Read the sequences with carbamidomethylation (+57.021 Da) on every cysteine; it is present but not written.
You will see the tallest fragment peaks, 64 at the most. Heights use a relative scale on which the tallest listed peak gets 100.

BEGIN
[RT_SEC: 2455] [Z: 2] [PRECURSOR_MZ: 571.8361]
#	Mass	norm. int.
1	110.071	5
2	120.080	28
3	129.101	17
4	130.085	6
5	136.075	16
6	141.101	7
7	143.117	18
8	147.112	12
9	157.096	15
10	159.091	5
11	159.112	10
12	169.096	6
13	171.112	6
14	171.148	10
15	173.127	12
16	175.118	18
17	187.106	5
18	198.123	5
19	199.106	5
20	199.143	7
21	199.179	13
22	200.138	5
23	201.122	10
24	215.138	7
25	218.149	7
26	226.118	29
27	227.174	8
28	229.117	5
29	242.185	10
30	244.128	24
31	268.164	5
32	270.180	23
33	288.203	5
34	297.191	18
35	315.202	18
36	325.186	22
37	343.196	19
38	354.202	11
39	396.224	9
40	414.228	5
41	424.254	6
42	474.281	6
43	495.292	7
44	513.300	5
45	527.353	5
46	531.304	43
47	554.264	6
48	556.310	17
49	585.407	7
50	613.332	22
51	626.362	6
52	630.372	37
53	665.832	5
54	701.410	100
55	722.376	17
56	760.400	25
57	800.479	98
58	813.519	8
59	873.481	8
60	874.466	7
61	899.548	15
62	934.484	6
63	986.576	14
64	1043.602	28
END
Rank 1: VGSVVAVGWIR
Confidence: 99%
Mods: none
Chemical formula: C53H87N15O13
Calculated mass: 1141.6608 Da
Mass error: -2.7 ppm
Share of listed intensity explained: 64%
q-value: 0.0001
Protein: Sodium-dependent phosphate transporter 2 (SLC20A2, Q08357)
Protein positions: 599-609
Neutral mass: 1141.658 Da
Annotated peaks:
701.410: y_6
800.479: y_7
531.304: y_4
630.372: y_5
226.118: b_3-H2O
1043.602: y_10
244.128: b_3
270.180: internal-VVA
325.186: b_4-H2O
343.196: b_4
143.117: internal-VA-CO
175.118: y_1
315.202: a_4
129.101: a_2
899.548: y_8
157.096: b_2
986.576: y_9
171.148: internal-VV-CO
159.112: internal-SV-CO
199.143: internal-VV
495.292: b_6-H2O
169.096: internal-SV-H2O
171.112: internal-VA
474.281: y_3
424.254: b_5-H2O
187.106: internal-SV
288.203: y_2
159.091: Imm-W
513.300: b_6

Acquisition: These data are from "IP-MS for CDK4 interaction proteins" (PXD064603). The sample analysed here came from Homo sapiens. Recorded for this sample: strain: HEK-293T; material: cells; genotype: Flag empty vector; treatment: anti-Flag immunoprecipitation; time: 48 h after transfection; extract: Flag M2-agarose pull-down, SDS-PAGE. Peptides were produced with trypsin as the protease. Measured on Orbitrap Fusion Lumos (HCD).